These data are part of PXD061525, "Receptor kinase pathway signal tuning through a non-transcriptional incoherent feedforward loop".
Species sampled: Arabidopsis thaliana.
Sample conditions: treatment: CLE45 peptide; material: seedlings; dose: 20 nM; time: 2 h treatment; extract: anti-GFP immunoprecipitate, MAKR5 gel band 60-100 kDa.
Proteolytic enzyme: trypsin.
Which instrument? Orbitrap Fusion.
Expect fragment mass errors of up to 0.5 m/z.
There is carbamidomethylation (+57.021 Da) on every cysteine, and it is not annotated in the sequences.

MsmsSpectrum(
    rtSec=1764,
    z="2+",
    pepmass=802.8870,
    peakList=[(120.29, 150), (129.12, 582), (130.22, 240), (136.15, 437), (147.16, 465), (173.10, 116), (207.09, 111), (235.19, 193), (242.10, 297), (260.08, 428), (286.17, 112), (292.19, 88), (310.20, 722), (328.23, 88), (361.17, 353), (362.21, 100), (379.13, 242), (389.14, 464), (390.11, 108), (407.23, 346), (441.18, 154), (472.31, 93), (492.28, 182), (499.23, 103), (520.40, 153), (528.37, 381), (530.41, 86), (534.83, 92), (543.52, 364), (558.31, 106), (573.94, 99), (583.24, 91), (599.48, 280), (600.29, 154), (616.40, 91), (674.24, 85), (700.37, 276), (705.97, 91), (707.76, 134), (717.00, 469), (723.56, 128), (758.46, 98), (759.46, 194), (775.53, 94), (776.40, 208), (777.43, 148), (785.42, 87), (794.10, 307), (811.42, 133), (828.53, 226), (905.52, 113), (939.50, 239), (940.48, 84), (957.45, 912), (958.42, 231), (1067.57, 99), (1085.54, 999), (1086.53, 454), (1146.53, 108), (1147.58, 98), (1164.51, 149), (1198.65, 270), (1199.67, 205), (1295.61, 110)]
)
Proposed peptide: GDSFIKEQTASMYK
Estimated probability: 99%
Other possibilities: nothing close
PTMs: none; Error: +2.6 ppm; From protein: ERBB-3 BINDING PROTEIN 1 (EBP1, Q96327); Protein positions: 54-67; Observed mass: 1603.759 Da; Stretches of unproven order: G1-D2, T9-A10
Assignments:
  1085.54 y9
  957.45 y8
  310.20 y2
  129.12 y1-H2O
  717.00 y12++
  147.16 y1
  389.14 b4-H2O
  1086.53 y9 M+1
  136.15 Imm-Y
  260.08 b3
  528.37 y4
  543.52 y9++
  407.23 b4
  794.10 precursor-H2O++
  242.10 b3-H2O
  700.37 y6
  1198.65 y10
  379.13 a4
  939.50 y8-H2O
  958.42 y8 M+1
  828.53 y7
  1199.67 y10 M+1
  759.46 b7-H2O
  492.28 a5
  441.18 y3
  520.40 b5
  1164.51 b11
  811.42 y7-NH3
  173.10 b2
  905.52 b8
  1295.61 b12
  1146.53 b11-H2O
  390.11 b4-H2O M+1
  1067.57 y9-H2O
  292.19 y2-H2O